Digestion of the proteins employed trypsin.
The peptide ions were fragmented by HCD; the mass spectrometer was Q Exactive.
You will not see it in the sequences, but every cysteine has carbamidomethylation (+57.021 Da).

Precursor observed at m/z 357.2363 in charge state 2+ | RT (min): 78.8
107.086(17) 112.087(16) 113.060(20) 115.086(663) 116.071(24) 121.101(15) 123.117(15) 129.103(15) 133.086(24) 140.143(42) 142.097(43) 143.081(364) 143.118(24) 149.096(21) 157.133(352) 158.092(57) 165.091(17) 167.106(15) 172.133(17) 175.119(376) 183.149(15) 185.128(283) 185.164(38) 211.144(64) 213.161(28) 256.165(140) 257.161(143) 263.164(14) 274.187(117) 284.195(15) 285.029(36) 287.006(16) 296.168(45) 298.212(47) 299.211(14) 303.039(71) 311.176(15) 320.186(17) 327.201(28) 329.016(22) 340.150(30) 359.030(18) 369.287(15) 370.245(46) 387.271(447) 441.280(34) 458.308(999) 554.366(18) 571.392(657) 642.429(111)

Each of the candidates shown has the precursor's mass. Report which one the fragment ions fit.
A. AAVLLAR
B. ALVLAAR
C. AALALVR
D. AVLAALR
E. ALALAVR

C (AALALVR). The b and y ions that match come to 4 for A, 4 for B, 9 for C, 3 for D and 6 for E.

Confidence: 99%
Annotation: 112.087 immonium R-NH3; 115.086 a(2); 143.081 b(2); 157.133 internal AL-CO; 158.092 y(1)-NH3; 175.119 y(1); 185.128 internal AL; 185.164 internal LV-CO; 213.161 internal LV; 256.165 b(3); 257.161 y(2)-NH3; 274.187 y(2); 284.195 internal ALV; 298.212 internal LAL; 327.201 b(4); 370.245 y(3)-NH3; 387.271 y(3); 441.280 y(4)-NH3; 458.308 y(4); 554.366 y(5)-NH3; 571.392 y(5); 642.429 y(6)